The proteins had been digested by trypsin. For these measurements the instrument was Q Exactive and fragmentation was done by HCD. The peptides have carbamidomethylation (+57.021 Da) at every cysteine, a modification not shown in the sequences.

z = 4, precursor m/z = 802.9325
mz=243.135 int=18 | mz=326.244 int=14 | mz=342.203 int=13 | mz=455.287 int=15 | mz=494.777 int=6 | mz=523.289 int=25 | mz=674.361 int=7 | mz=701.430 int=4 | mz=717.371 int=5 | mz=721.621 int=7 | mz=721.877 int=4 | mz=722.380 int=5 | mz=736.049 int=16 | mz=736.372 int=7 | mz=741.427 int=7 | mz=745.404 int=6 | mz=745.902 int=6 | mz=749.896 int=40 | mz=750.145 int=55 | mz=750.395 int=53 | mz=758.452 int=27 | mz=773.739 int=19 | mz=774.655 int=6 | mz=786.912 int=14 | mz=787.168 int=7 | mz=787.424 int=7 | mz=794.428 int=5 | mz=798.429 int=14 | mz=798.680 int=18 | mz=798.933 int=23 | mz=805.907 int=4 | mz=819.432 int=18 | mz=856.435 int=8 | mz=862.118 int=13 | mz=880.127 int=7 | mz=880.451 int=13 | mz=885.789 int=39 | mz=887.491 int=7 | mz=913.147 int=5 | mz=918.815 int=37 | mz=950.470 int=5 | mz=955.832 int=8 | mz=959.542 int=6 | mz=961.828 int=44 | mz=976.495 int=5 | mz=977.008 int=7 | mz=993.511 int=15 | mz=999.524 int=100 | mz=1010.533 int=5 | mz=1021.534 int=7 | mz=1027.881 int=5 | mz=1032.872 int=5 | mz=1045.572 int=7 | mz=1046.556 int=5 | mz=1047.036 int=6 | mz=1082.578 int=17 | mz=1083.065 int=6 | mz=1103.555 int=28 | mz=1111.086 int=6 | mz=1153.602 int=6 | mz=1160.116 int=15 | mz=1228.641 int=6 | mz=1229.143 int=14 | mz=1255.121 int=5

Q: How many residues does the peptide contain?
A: It contains 30 residues.

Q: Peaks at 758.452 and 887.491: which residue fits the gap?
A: gap=129.039; residue=glutamate (E); residue mass=129.043

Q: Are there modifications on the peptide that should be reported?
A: Yes. Present: deamidation on Q29.

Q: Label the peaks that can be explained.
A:
LE internal	243.135
b3	326.244
VLE internal	342.203
b4	455.287
y9++	494.777
y10++	523.289
y6	701.430
y27++++	721.621
y27++++ 13C	721.877
y21+++	736.049
y7-NH3	741.427
y28++++	749.896
y28++++ 13C	750.145
y28++++ 13C2	750.395
y7	758.452
y22+++	773.739
parent-H2O++++	798.429
parent-NH3++++	798.680
parent-NH3++++ 13C	798.933
y23+++	819.432
y24+++	862.118
y25+++	885.789
y8	887.491
y26+++	918.815
b18++	959.542
y27+++	961.828
y28+++	999.524
y19++	1010.533
b29+++	1021.534
y10	1045.572
b20++	1082.578
y21++	1103.555
b21++	1111.086
y22++	1160.116
y23++	1228.641
y23++ 13C	1229.143

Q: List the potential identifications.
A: LVLEVAQHLGESTVRTIAMDGTEGLVRGQ[Deamidated]K - 90%